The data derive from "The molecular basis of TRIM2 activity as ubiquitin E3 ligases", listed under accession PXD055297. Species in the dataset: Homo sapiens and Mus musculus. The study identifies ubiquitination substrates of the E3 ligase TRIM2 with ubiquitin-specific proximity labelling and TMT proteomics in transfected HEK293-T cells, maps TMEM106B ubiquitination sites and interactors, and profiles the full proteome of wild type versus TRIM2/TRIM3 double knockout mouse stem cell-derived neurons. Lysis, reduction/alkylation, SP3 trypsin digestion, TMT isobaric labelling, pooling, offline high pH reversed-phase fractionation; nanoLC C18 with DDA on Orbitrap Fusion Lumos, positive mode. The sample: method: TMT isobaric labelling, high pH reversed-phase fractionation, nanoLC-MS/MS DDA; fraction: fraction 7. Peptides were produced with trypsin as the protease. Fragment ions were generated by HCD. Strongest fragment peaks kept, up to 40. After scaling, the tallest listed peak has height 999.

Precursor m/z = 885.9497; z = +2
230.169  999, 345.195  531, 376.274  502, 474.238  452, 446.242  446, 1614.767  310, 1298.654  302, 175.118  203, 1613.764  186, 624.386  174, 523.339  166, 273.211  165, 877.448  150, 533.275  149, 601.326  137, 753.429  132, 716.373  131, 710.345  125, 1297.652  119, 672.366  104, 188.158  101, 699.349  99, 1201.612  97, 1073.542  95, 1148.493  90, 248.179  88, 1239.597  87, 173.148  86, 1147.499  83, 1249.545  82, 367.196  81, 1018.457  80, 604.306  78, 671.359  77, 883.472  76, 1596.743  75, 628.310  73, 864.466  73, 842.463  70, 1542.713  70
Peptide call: [TMT6plex]-DEPGAW[Trp->Kynurenin]EETFK[TMT6plex]
Match probability: 90%
Modified residues: a TMT 6/10/11-plex tag on the N-terminus, oxidation to kynurenine on W6 and a TMT 6/10/11-plex tag on K11
Precursor error: -1.7 ppm
Share of listed intensity explained: 56%
Measured neutral mass: 1769.885 Da
Peak identities:
ion	m/z
whole tag	230.169
b1	345.195
y1	376.274
a2	446.242
b2	474.238
y2	523.339
y3	624.386
b4	628.310
b5	699.349
y4	753.429
y5-H2O	864.466
b7	1018.457
b8	1147.499
b8 iso1	1148.493
y9	1297.652